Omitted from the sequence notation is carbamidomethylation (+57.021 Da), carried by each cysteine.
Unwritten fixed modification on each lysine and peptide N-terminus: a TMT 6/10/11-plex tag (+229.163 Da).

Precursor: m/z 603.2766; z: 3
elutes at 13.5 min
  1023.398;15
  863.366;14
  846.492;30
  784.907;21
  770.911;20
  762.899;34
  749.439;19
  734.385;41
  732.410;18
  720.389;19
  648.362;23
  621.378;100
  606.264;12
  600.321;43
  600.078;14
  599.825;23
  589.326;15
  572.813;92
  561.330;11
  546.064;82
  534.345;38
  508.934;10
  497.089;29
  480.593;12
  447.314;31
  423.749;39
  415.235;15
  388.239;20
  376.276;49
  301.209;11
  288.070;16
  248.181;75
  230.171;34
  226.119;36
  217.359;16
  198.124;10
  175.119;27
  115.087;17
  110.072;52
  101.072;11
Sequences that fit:
#1 MTVSHCQEACAER	90%
Modified residues: only the fixed ones | Formula: C68[13C]4H119N22[15N]O25S3 | Calculated mass: 1806.8014 Da | Precursor mass error: +3.6 ppm | Share of listed intensity explained: 17% | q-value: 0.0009 | Taxon: Rattus norvegicus | Order not shown by the fragments: M1-V3, Q7-E8, A9-E12
Peaks accounted for: 175.12 -> y1 +R, 606.26 -> y5, 863.37 -> y7 +QE, 1023.40 -> y8 +C, 561.33 -> b3 +MTV, 648.36 -> b4 +S, 101.07 -> imm Q, 110.07 -> imm H, 230.17 -> whole tag

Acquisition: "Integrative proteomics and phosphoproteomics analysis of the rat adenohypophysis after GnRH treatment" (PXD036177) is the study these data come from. Organism: Rattus norvegicus. Conditions of this sample: material: adenohypophysis; multiplexed conditions: negative control and GnRH (gonadorelin) treated. Digestion enzyme: trypsin. The instrument was Q Exactive HF, and the fragmentation method was HCD.